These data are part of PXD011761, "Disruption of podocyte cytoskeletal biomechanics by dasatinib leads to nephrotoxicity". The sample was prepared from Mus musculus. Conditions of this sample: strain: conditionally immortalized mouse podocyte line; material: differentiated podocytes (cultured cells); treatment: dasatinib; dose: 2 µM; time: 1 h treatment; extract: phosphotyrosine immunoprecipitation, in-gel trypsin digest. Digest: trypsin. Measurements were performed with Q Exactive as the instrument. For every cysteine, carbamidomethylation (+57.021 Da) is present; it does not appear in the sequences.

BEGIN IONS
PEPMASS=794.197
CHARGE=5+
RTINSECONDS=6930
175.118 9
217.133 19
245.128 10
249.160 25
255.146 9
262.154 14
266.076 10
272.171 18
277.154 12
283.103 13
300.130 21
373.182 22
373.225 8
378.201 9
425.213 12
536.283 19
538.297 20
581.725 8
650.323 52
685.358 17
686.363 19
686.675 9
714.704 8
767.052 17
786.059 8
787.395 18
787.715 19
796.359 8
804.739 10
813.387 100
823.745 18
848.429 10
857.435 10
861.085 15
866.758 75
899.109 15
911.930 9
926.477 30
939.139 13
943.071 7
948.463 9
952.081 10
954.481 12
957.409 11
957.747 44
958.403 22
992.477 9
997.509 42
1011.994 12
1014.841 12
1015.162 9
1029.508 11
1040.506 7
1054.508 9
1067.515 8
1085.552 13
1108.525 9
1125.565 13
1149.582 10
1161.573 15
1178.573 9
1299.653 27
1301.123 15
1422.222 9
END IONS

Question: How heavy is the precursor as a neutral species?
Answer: 3965.949 Da, calculated as (m/z − 1.00728) × 5.

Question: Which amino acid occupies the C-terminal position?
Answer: R = arginine.

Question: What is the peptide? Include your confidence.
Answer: IYTLSSNKPQRPGFSHENIQGGGEPFQALYNYTPR
Probability: 99%

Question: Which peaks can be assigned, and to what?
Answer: y1 = 175.118, internal PF-CO = 217.133, internal PF = 245.128, a2 = 249.160, y2-NH3 = 255.146, y2 = 272.171, b2 = 277.154, internal QGGG = 300.130, b3 = 378.201, y4 = 536.283, y5 = 650.323, y6-NH3 = 796.359, b22+++ = 804.739, y6 = 813.387, b23+++ = 823.745, b24+++ = 866.758, b25+++ = 899.109, y7 = 926.477, y8 = 997.509, b19++ = 1085.552, y9 = 1125.565, b20++ = 1149.582